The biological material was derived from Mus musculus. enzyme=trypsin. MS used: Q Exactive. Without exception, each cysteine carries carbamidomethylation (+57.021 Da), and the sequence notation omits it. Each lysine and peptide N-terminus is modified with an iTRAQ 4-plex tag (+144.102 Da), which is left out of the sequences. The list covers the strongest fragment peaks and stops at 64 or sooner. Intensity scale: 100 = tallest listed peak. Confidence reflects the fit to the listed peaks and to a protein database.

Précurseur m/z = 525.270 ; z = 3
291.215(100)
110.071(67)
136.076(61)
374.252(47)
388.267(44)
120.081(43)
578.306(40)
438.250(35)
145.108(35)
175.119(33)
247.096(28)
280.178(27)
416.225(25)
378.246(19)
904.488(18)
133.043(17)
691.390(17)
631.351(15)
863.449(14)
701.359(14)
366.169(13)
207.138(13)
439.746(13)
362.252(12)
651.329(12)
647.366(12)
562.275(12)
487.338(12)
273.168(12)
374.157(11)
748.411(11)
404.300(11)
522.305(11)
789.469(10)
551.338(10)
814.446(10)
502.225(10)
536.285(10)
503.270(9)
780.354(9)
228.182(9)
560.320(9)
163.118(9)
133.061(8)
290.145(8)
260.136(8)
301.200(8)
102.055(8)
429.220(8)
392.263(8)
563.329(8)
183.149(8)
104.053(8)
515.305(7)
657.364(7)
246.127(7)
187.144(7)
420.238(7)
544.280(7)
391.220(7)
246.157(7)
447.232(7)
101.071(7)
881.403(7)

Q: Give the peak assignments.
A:
291.22,y1 +K
438.25,y2 +M[+15.9949]
551.34,y3 +I
273.17,b1 +Q
420.24,b2 +F
578.31,b4 +TG
691.39,b5 +L
748.41,b6 +G
374.25,y2-CH4SO
487.34,y3-CH4SO
647.37,y4-CH4SO
503.27,b3-H2O
101.07,immonium Q
104.05,immonium M
120.08,immonium F
133.04,immonium C(cam)
145.11,intact tag

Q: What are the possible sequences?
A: QFTGLGDCIM[+15.9949]K
Estimated probability: 0.99

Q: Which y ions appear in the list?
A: y1, y2 and y3.

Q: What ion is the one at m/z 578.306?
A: The ion at m/z 578.306 is b4, corresponding to the first 4 residues (QFTG), charge 1+.

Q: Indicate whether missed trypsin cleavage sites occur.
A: No.